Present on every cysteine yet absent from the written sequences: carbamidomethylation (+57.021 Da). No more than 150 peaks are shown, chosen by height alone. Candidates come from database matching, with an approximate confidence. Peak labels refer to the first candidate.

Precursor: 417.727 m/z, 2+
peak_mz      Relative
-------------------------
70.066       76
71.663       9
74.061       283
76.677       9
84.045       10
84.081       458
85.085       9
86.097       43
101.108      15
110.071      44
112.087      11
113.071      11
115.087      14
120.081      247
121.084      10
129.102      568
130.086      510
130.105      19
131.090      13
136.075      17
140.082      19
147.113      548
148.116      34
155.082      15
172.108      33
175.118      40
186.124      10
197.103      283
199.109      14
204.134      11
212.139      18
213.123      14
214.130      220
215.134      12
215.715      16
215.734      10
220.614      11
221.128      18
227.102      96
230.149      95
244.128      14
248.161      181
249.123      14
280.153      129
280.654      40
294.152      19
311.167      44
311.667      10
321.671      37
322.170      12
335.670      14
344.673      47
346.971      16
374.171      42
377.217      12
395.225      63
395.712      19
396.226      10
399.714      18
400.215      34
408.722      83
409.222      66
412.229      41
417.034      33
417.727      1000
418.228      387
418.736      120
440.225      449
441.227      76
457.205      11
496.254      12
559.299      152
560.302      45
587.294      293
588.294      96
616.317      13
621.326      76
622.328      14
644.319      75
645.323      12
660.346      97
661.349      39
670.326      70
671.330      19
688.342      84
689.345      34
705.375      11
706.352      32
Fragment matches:
y1 +K: 147.113
y2 +T: 248.161
y3 +F: 395.225
y5 +PE: 621.326
y5²⁺: 311.167
b2 +GR: 214.130
b4 +PE: 440.225
b4²⁺: 220.614
b5 +F: 587.294
b5²⁺: 294.152
b6 +T: 688.342
b6²⁺: 344.673
y1-H2O: 129.102
y1-NH3: 130.086
y2-H2O: 230.149
y3-H2O: 377.217
b2-NH3: 197.103
b6-H2O: 670.326
b6-H2O²⁺: 335.670
a4: 412.229
a5: 559.299
a6: 660.346
p-H2O²⁺: 408.722
p²⁺: 417.727
int PE-CO: 199.109
int FT-CO: 221.128
int PE: 227.102
int FT: 249.123
int PEF: 374.171
imm P: 70.066
imm T: 74.061
imm E-H2O: 84.045
imm K-NH3: 84.081
imm K: 101.108
imm R-NH3: 112.087
imm F: 120.081
imm K-NH3 iso1: 85.085
imm F iso1: 121.084
y1-H2O iso1: 130.105
y1-NH3 iso1: 131.090
y1 iso1: 148.116
b2 iso1: 215.134
y5²⁺ iso1: 311.667
y3 iso1: 396.226
p-H2O²⁺ iso1: 409.222
p²⁺ iso1: 418.228
b4 iso1: 441.227
a5 iso1: 560.302
b5 iso1: 588.294
y5 iso1: 622.328
a6 iso1: 661.349
b6-H2O iso1: 671.330
b6 iso1: 689.345
Sequences that fit:
1. GRPEFTK	0.95
Chemical formula: C37H59N11O11; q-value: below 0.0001; Measured neutral mass: 833.439 Da

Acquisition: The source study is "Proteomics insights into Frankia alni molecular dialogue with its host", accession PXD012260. Organism: Frankia alni ACN14a. Digestion protease: trypsin. Acquisition instrument: Q Exactive.